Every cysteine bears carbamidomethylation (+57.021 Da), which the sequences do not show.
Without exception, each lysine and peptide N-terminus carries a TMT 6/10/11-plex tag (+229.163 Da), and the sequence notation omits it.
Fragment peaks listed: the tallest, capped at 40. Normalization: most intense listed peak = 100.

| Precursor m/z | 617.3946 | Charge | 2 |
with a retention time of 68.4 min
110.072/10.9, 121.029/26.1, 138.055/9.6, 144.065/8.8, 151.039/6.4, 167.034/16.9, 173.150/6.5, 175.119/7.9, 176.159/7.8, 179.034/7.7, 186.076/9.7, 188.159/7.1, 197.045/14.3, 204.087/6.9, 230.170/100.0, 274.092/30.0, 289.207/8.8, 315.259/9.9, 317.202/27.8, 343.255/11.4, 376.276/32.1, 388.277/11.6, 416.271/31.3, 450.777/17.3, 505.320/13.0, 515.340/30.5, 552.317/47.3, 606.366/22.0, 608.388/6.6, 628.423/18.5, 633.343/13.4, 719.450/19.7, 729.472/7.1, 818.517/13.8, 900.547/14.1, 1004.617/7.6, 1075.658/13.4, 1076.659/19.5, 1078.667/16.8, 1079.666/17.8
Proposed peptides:
#1 SVVLTEK	99%
Explained intensity: 48% | Protein: Complement C3 (C3, A0A8C0NYP3) | Precursor neutral mass: 1232.775 Da | Order not fixed by the main ion series: none
Peak annotations:
230.170: cleaved tag
289.207: a1
317.202: b1
376.276: y1
388.277: a2
416.271: b2
505.320: y2
515.340: b3
606.366: y3
608.388: prec-H2O²⁺
628.423: b4
719.450: y4
729.472: b5
818.517: y5

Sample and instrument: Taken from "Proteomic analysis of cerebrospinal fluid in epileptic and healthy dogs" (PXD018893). Sample from Canis lupus familiaris. Experimental condition: material: cerebrospinal fluid. Enzymatic digestion was performed using trypsin. Data were collected on Q Exactive Plus.